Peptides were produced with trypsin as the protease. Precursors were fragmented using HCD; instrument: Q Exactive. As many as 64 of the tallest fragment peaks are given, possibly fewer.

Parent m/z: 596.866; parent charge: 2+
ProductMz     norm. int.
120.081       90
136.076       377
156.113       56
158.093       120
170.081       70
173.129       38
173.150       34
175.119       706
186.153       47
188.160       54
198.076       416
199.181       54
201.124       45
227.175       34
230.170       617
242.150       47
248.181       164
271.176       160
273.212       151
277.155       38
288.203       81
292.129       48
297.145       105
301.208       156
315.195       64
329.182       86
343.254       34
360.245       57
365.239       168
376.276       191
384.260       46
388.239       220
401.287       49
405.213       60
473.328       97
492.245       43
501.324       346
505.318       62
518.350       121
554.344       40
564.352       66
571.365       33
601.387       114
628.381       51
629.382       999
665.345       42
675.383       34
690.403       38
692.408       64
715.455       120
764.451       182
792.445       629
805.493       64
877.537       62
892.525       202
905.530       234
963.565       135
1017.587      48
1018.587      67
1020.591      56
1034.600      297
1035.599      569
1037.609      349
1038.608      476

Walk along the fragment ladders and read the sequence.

Precursor at m/z 596.866 and 2+, hence neutral mass 1191.717 Da.

The y ions, taken from the C-terminus, build up from water plus a proton (19.018):
y1 175.119: +156.101 = R
y2 288.203: +113.084 = L/I
y3 401.287: +113.084 = L/I
y4 564.352: +163.065 = Y
y5 692.408: +128.056 = Q
y6 805.493: +113.085 = L/I
y7 892.525: +87.032 = S
What remains between the final y ion and the whole peptide (MH+)? 300.20 = A with the terminal +229.16

We read the b series from the N-terminus, starting from a proton (1.007):
b1 301.208: +300.201 = A with the terminal +229.16
b2 388.239: +87.031 = S
b3 501.324: +113.085 = L/I
b4 629.382: +128.058 = Q
b5 792.445: +163.063 = Y
b6 905.530: +113.085 = L/I
From the last b ion to the whole peptide (MH+, less water): 269.18 = a gap that fits L/I + R (order open)

We match the spectrum to (tmt)-ASLQYLLR, calculated mass 1191.718 Da. Caveat: nothing in these steps tells L from I.

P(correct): 99%
Explained peaks: {"y1 +R": 175.119, "y2 +L": 288.203, "y3 +L": 401.287, "y4 +Y": 564.352, "y5 +Q": 692.408, "y6 +L": 805.493, "y7 +S": 892.525, "b1 +(tmt)-A": 301.208, "b2 +S": 388.239, "b3 +L": 501.324, "b4 +Q": 629.382, "b5 +Y": 792.445, "b6 +L": 905.530, "y1-NH3": 158.093, "y2-NH3": 271.176, "y3-NH3": 384.260, "y5-NH3": 675.383, "a1": 273.212, "a2": 360.245, "a3": 473.328, "a4": 601.387, "a5": 764.451, "a6": 877.537, "internal SL-CO": 173.129, "internal LL-CO": 199.181, "internal SL": 201.124, "internal LL": 227.175, "internal LQ": 242.150, "internal YL": 277.155, "internal QY": 292.129, "internal SLQ": 329.182, "internal LQY": 405.213, "internal SLQY": 492.245, "imm. Y": 136.076, "intact tag": 230.170}